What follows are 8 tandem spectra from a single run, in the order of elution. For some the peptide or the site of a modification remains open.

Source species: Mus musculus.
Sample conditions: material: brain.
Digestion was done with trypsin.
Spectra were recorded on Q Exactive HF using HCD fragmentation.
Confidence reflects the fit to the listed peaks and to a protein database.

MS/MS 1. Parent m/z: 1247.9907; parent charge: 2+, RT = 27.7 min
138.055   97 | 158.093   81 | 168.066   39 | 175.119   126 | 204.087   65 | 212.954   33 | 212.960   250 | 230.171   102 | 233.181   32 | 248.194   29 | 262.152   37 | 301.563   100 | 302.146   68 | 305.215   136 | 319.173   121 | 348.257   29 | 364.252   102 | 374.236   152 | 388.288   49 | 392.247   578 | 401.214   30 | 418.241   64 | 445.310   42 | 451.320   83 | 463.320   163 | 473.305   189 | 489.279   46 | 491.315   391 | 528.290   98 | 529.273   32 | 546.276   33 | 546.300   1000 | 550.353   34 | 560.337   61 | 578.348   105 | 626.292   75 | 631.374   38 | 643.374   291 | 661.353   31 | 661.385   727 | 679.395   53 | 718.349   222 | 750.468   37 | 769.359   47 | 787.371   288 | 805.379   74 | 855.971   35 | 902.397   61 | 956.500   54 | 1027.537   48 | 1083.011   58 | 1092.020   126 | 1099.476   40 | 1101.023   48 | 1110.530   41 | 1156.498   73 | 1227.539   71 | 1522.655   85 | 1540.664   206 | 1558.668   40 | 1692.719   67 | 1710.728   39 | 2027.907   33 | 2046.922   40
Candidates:
#1 (+304.21)-SVSTPS(+79.97)EAGS(+79.97)QDS(+79.97)GDGAVGSR (0.65)
#2 (+304.21)-SVST(+79.97)PSEAGS(+79.97)QDS(+79.97)GDGAVGSR (0.10)
#3 (+304.21)-SVST(+79.97)PS(+79.97)EAGSQDS(+79.97)GDGAVGSR (0.10)
Peak identities (best match): 175.119 (y1); 262.152 (y2); 319.173 (y3); 418.241 (y4); 489.279 (y5); 546.300 (y6); 718.349 (y8); 392.247 (b1); 491.315 (b2); 578.348 (b3); 679.395 (b4); 158.093 (y1-NH3); 302.146 (y3-NH3); 401.214 (y4-NH3); 528.290 (y6-H2O); 529.273 (y6-NH3); 787.371 (y9-H3PO4); 902.397 (y10-H3PO4); 473.305 (b2-H2O); 560.337 (b3-H2O); 661.385 (b4-H2O); 364.252 (a1); 463.320 (a2); 550.353 (a3); 305.215 (whole tag)

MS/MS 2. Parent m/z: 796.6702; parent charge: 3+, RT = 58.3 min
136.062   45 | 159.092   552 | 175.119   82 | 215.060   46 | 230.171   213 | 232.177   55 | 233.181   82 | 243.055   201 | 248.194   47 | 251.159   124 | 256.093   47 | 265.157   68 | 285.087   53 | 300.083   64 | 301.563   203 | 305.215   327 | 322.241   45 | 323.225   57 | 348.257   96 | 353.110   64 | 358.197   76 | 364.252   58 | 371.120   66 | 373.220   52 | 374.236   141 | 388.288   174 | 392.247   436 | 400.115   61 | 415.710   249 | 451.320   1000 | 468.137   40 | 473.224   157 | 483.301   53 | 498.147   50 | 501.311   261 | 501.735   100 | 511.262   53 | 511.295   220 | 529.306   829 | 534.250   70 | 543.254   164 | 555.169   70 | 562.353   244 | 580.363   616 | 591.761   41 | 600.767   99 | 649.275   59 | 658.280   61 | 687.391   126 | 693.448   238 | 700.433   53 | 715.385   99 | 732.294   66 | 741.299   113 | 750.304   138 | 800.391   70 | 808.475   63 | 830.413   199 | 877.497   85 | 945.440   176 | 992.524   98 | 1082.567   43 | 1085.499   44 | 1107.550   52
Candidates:
#1 (+304.21)-SHWDDGT(+79.97)N(+0.98)DS(+79.97)DLEK(+304.21) (0.90)
Order taken from the database: T7-S10
Peak identities: 451.320 (y1); 580.363 (y2); 693.448 (y3); 808.475 (y4); 392.247 (b1); 529.306 (b2); 265.157 (b2 2+); 715.385 (b3); 358.197 (b3 2+); 830.413 (b4); 415.710 (b4 2+); 945.440 (b5); 473.224 (b5 2+); 501.735 (b6 2+); 562.353 (y2-H2O); 877.497 (y5-H3PO4); 992.524 (y6-H3PO4); 1107.550 (y7-H3PO4); 511.295 (b2-H2O); 1085.499 (b7-H3PO4); 543.254 (b7-H3PO4 2+); 600.767 (b8-H3PO4 2+); 658.280 (b9-H3PO4 2+); 364.252 (a1); 501.311 (a2); 687.391 (a3); 159.092 (imm W); 305.215 (whole tag)

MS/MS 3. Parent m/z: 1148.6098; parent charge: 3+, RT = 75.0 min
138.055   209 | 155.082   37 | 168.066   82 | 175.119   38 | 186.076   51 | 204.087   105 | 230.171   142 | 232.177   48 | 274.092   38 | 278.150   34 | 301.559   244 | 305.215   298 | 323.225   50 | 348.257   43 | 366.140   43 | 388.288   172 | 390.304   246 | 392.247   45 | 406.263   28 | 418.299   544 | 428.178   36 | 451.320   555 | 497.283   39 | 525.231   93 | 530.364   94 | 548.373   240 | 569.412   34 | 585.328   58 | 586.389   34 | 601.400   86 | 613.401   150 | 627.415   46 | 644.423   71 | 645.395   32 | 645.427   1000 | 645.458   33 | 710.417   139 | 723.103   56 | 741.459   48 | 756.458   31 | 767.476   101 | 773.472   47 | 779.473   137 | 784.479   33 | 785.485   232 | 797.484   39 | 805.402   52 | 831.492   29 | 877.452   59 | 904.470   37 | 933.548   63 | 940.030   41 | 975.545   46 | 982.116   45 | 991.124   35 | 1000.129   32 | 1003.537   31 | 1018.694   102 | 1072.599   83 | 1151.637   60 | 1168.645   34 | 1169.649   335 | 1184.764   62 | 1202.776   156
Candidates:
#1 (+304.21)-IPAK(+304.21)TT(+79.97)PS(+79.97)PK(+304.21)T(+79.97)PPGSGEPPK(+304.21) (0.80)
#2 (+304.21)-IPAK(+304.21)T(+79.97)TPS(+79.97)PK(+304.21)T(+79.97)PPGSGEPPK(+304.21) (0.15)
Peak identities (best match): 451.320 (y1); 548.373 (y2); 645.427 (y3); 831.492 (y5); 975.545 (y7); 1072.599 (y8); 1169.649 (y9); 585.328 (y9 2+); 418.299 (b1); 586.389 (b3); 1018.694 (b4); 530.364 (y2-H2O); 627.415 (y3-H2O); 756.458 (y4-H2O); 1151.637 (y9-H2O); 1202.776 (b6-H3PO4); 390.304 (a1); 155.082 (int PG); 428.178 (int PGSGE); 525.231 (int PPGSGE); 601.400 (int PAK(+304.21)); 305.215 (whole tag)

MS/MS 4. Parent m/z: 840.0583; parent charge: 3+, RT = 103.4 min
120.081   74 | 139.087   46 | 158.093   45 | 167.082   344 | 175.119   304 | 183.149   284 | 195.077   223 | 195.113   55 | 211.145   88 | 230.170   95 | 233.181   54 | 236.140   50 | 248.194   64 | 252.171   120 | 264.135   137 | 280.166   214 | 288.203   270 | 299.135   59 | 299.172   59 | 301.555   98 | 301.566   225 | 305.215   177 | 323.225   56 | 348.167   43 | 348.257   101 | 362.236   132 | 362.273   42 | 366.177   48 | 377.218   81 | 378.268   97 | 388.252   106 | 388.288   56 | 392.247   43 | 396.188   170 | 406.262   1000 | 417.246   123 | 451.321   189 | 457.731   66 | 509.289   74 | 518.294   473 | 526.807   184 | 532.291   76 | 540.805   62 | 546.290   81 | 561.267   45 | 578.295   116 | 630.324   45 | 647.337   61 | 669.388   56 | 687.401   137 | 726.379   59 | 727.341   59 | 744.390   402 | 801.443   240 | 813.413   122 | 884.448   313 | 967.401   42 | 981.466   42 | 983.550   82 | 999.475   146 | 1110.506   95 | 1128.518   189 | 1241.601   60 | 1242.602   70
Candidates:
#1 (+304.21)-TPPSNLS(+79.97)PIEDAS(+79.97)PTEELR via the M+1 peak (0.98)
Order taken from the database: P2-S4, L6-S13
Peak identities: 175.119 (y1); 288.203 (y2); 417.246 (y3); 546.290 (y4); 647.337 (y5); 744.390 (y6); 406.262 (b1); 687.401 (b4); 801.443 (b5); 158.093 (y1-NH3); 726.379 (y6-H2O); 813.413 (y7-H3PO4); 884.448 (y8-H3PO4); 999.475 (y9-H3PO4); 1128.518 (y10-H3PO4); 1241.601 (y11-H3PO4); 669.388 (b4-H2O); 983.550 (b7-H3PO4); 378.268 (a1); 183.149 (int PI-CO); 195.113 (int PP); 211.145 (int PI); 299.135 (int PSN); 396.188 (int PPSN); 305.215 (whole tag); 1242.602 (y11-H3PO4 M+1)

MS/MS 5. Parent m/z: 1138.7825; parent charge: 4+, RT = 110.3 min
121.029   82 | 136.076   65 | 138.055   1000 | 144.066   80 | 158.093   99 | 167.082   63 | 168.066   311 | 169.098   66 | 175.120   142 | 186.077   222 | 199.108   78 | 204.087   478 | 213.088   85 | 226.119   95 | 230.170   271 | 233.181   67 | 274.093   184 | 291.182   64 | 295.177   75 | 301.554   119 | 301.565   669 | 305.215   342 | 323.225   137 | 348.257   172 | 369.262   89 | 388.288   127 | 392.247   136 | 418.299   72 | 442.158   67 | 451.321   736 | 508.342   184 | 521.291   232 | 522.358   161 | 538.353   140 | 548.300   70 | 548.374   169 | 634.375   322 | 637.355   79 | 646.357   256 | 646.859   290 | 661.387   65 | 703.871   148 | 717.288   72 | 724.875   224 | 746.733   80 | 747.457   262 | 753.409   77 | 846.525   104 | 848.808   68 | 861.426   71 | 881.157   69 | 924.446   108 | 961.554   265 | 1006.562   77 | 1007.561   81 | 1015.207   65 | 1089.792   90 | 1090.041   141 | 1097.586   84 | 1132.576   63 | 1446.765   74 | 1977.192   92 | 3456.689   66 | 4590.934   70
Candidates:
#1 (+304.21)-SELIVDVQEEK(+304.21)DT(+79.97)DAEDGS(+79.97)EADDERPAWNSK(+304.21) via the M+2 peak (0.90)
Order taken from the database: V7-E10, K11-S19, E20-D22, E24-R25, P26-N29
Peak identities: 451.321 (y1); 538.353 (y2); 1006.562 (y6); 646.357 (y8 2+); 703.871 (y9 2+); 861.426 (y12 2+); 392.247 (b1); 521.291 (b2); 634.375 (b3); 747.457 (b4); 846.525 (b5); 961.554 (b6); 1446.765 (b10); 637.355 (y8-H2O 2+); 924.446 (y14-H3PO4 2+); 305.215 (whole tag); 646.859 (y8 2+ M+1); 1007.561 (y6 M+1)

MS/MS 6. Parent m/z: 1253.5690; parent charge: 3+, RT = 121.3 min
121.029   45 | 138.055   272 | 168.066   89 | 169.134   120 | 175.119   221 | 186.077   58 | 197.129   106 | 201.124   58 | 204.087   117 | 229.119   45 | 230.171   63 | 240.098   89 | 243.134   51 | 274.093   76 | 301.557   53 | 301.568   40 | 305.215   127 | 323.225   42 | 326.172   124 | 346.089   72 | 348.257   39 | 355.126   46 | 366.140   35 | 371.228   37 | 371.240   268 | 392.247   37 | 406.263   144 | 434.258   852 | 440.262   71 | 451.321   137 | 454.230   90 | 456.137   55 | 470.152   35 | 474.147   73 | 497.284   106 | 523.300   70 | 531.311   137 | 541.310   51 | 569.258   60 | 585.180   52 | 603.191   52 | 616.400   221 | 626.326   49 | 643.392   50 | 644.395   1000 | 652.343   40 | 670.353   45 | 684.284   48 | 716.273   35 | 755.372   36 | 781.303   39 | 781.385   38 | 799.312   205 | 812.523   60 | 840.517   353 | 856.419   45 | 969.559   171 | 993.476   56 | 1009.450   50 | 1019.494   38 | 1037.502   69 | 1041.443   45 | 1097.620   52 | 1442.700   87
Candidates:
#1 (+304.21)-EPLPVEQDDDIEVIVDETS(+79.97)DHTEETS(+79.97)PVR via the M+1 peak (0.55)
#2 (+304.21)-EPLPVEQDDDIEVIVDET(+79.97)SDHTEETS(+79.97)PVR via the M+1 peak (0.30)
Peak identities (best match): 175.119 (y1); 371.240 (y3); 434.258 (b1); 531.311 (b2); 644.395 (b3); 840.517 (b5); 969.559 (b6); 1097.620 (b7); 1442.700 (b10); 440.262 (y4-H3PO4); 541.310 (y5-H3PO4); 670.353 (y6-H3PO4); 1037.502 (y9-H3PO4); 406.263 (a1); 616.400 (a3); 812.523 (a5); 169.134 (int PV-CO); 197.129 (int PV); 201.124 (int VE-CO); 229.119 (int VE); 243.134 (int IE); 326.172 (int PVE); 346.089 (int DDD); 454.230 (int PVEQ); 474.147 (int QDDD); 569.258 (int PVEQD); 684.284 (int PVEQDD); 305.215 (whole tag)

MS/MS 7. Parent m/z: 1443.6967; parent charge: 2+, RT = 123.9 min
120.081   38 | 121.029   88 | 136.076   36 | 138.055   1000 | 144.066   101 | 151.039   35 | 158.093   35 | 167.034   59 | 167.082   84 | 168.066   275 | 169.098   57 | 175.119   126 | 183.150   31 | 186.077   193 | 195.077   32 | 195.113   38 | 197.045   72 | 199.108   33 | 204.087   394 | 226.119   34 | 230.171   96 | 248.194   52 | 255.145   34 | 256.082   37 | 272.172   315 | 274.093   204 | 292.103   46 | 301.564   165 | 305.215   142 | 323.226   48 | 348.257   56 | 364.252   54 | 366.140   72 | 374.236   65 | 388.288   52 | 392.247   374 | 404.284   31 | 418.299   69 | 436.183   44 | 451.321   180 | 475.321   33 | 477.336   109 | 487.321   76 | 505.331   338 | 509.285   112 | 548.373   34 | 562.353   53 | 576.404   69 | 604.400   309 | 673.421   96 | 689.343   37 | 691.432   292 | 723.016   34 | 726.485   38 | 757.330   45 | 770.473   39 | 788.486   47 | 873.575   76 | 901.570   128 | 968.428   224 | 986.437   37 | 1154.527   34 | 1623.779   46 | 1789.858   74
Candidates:
#1 (+304.21)-SLVSPIPS(+79.97)PTGTISVPN(+0.98)SC(+57.02)PAS(+79.97)PR (0.85)
Order taken from the database: P7-S22
Peak identities: 175.119 (y1); 272.172 (y2); 392.247 (b1); 505.331 (b2); 604.400 (b3); 691.432 (b4); 788.486 (b5); 901.570 (b6); 158.093 (y1-NH3); 255.145 (y2-NH3); 509.285 (y5-H3PO4); 968.428 (y9-H3PO4); 1154.527 (y11-H3PO4); 1623.779 (y16-H3PO4); 487.321 (b2-H2O); 673.421 (b4-H2O); 770.473 (b5-H2O); 364.252 (a1); 477.336 (a2); 576.404 (a3); 873.575 (a6); 305.215 (whole tag)

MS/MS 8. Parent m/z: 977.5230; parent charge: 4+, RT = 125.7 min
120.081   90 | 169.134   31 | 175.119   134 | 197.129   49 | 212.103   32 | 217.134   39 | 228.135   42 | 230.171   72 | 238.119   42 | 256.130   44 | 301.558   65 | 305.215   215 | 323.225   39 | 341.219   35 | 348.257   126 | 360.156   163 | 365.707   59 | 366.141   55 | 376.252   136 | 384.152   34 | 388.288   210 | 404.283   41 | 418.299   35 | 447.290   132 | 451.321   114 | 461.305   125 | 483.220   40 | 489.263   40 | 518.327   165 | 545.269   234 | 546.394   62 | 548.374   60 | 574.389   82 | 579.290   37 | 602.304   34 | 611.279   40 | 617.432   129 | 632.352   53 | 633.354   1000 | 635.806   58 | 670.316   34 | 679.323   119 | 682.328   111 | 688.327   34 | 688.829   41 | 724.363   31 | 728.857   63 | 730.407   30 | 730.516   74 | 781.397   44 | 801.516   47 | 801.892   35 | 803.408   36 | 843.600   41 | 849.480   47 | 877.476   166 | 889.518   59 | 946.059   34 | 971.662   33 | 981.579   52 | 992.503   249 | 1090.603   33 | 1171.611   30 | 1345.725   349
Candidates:
#1 (+304.21)-AAADPFDTS(+79.97)SGSVQLIAIK(+304.21)PSALPVVHPASDR via the M+1 peak (0.30)
#2 (+304.21)-AAADPFDTSS(+79.97)GSVQLIAIK(+304.21)PSALPVVHPASDR via the M+1 peak (0.25)
#3 (+304.21)-AAADPFDTSSGS(+79.97)VQLIAIK(+304.21)PSALPVVHPASDR via the M+1 peak (0.25)
#4 (+304.21)-AAADPFDT(+79.97)SSGSVQLIAIK(+304.21)PSALPVVHPASDR via the M+1 peak (0.10)
Peak identities (best match): 175.119 (y1); 545.269 (y5); 682.328 (y6); 781.397 (y7); 489.263 (y9 2+); 1090.603 (y10); 1345.725 (y13); 889.518 (y14 2+); 946.059 (y15 2+); 981.579 (y16 2+); 376.252 (b1); 447.290 (b2); 518.327 (b3); 633.354 (b4); 730.407 (b5); 877.476 (b6); 992.503 (b7); 360.156 (y3-NH3); 348.257 (a1); 849.480 (a6); 169.134 (int PV-CO); 197.129 (int PV); 228.135 (int VQ); 238.119 (int PSA-H2O); 256.130 (int PSA); 341.219 (int VQL); 546.394 (int IK(+304.21)); 617.432 (int AIK(+304.21)); 730.516 (int IAIK(+304.21)); 120.081 (imm F); 305.215 (whole tag)